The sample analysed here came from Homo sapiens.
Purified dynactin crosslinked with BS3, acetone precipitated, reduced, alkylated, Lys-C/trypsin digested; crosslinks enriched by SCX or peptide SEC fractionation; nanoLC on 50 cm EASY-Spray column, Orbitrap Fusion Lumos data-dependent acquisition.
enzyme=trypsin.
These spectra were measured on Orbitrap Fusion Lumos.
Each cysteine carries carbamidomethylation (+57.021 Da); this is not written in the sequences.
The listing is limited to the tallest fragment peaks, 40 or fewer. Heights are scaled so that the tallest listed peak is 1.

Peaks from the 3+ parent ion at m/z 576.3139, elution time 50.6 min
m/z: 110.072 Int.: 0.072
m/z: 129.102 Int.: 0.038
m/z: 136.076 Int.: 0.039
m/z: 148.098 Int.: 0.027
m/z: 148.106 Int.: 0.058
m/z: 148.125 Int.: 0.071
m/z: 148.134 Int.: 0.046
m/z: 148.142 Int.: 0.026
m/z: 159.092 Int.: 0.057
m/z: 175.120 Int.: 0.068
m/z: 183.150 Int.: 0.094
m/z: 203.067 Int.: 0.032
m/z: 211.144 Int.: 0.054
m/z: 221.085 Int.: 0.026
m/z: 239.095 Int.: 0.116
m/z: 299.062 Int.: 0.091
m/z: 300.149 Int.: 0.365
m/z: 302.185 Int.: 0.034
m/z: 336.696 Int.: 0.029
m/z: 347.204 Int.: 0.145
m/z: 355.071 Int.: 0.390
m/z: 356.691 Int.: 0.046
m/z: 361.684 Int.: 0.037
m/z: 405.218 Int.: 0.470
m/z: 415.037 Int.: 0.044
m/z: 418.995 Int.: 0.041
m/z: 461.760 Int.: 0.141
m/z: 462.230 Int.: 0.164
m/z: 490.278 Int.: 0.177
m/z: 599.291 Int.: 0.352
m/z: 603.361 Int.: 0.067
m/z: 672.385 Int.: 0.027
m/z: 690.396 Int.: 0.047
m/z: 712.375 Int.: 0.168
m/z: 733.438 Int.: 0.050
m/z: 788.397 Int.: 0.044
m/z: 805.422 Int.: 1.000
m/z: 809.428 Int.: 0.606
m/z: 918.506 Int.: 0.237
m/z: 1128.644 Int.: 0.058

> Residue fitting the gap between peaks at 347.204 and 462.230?
Observed difference: 115.026. Matching residue: aspartate (D). Residue mass: 115.027.

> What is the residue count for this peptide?
It contains 15 residues.

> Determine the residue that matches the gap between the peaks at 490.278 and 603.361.
Gap 113.083: leucine or isoleucine (L/I), residue mass 113.084.

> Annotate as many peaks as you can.
y1: 175.120
y3: 347.204
y4: 462.230
y5: 599.291
y5^2+: 300.149
y6: 712.375
y6^2+: 356.691
y7: 809.428
y7^2+: 405.218
y8^2+: 461.760
b4: 490.278
b5: 603.361
b5^2+: 302.185
b6: 690.396
b7: 805.422
b8: 918.506
b10: 1128.644
b6-H2O: 672.385
b6-H2O^2+: 336.696
b7-NH3: 788.397
int(IP-CO): 183.150
int(SD): 203.067
int(IP): 211.144
H immonium: 110.072
Y immonium: 136.076

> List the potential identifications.
* RGLYLSDIPLHDATR, 99%

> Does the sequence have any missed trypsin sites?
1; cleavage was missed after R1.